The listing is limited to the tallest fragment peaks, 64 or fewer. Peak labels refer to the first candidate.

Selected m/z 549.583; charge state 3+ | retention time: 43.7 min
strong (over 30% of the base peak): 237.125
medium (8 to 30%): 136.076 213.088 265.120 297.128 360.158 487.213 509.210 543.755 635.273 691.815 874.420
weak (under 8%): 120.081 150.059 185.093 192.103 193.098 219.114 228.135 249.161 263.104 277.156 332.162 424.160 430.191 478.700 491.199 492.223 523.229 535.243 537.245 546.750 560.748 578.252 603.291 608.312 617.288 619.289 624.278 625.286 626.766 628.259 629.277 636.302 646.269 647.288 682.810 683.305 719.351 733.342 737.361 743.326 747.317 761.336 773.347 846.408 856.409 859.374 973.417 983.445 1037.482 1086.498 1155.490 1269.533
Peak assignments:
ion	m/z
y1 +M	150.059
y2 +F	297.128
y4 +PD	509.210
y5 +H	646.269
y6 +T	747.317
y8 +HV	983.445
y8 2+	492.223
y10 +GD	1155.490
y10 2+	578.252
y11 +N	1269.533
y11 2+	635.273
y12 2+ +L	691.815
y13 2+ +Y	773.347
b2 +TY	265.120
y4-H2O	491.199
y5-H2O	628.259
y12-H2O 2+	682.810
y12-NH3 2+	683.305
a2	237.125
int(PD-CO)	185.093
int(PD)	213.088
int(LN)	228.135
int(YL-CO)	249.161
int(DF)	263.104
int(YL)	277.156
int(PDF)	360.158
int(NGDH)	424.160
immonium F	120.081
immonium Y	136.076
Likeliest peptide: TYLNGDHVTHPDFM [99%]
Modifications: none | Formula: C73H103N19O23S | Monoisotopic mass: 1645.7195 Da | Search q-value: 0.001 | Cleavage: one end was not made by the enzyme | Order not fixed by the main ion series: G5-D6, H7-V8, P11-D12

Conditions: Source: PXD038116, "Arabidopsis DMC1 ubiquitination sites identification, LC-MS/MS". Experimental condition: organism: Arabidopsis thaliana; material: recombinant DMC1 protein purified from Escherichia coli; treatment: in vitro ubiquitination assay. Digestion protease: trypsin. Run on Orbitrap Fusion Lumos.